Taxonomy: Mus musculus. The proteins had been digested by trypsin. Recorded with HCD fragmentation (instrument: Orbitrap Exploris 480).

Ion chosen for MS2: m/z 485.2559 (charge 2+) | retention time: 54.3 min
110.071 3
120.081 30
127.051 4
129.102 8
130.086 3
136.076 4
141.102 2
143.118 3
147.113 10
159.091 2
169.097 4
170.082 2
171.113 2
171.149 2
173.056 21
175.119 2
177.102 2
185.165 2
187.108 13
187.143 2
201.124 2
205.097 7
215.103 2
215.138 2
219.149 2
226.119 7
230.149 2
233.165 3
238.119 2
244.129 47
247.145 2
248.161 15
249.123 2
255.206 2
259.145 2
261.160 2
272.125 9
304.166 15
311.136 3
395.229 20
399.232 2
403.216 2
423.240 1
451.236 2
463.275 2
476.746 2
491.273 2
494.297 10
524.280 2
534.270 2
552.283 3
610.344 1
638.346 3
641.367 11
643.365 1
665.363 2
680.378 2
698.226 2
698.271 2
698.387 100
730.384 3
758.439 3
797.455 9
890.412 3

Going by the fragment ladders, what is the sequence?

The precursor sits at m/z 485.2559 with charge 2+, so the neutral mass is 968.497 Da.

y ladder (C-terminus first), start = water + proton (19.018):
y1 147.113: +128.095 = K
y2 248.161: +101.048 = T
y3 395.229: +147.068 = F
y4 494.297: +99.068 = V
y5 641.367: +147.070 = F
y6 698.387: +57.020 = G
y7 797.455: +99.068 = V
Whole peptide (MH+) minus the last y ion: 172.05 = perhaps D + G (order unknown)

The b series goes from the N-terminus, and its starting value is a proton (1.007):
b2 173.056: +172.049 = perhaps D + G (order unknown)
b3 272.125: +99.069 = V

Reading, N- to C-terminus: {172.049}VGFVFTK (unresolved stretches are given as masses).

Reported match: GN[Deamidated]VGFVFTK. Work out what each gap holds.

GN[Deamidated] weighs 172.048, for the gap of 172.049.
Calculated mass 968.497 Da; observed 968.497 Da.

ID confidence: 98%
Labelled peaks:
ion	m/z
y(6)	698.387
a(3)	244.129
immonium F	120.081
b(2)	173.056
y(3)	395.229
y(2)	248.161
int(VGF)	304.166
int(N[Deamidated]V-28)	187.108
y(5)	641.367
y(4)	494.297
y(1)	147.113
b(3)	272.125
y(7)	797.455
y(1)-18	129.102
int(GF)	205.097
y(1)-17	130.086
b(4)-18	311.136
y(6)-18	680.378
int(GFVF)	451.236
int(FT)	249.123
int(FV-28)	219.149
int(N[Deamidated]V)	215.103
int(GF-28)	177.102
y(7)^2	399.232
y(2)-18	230.149
precursor-17^2	476.746
int(FV)	247.145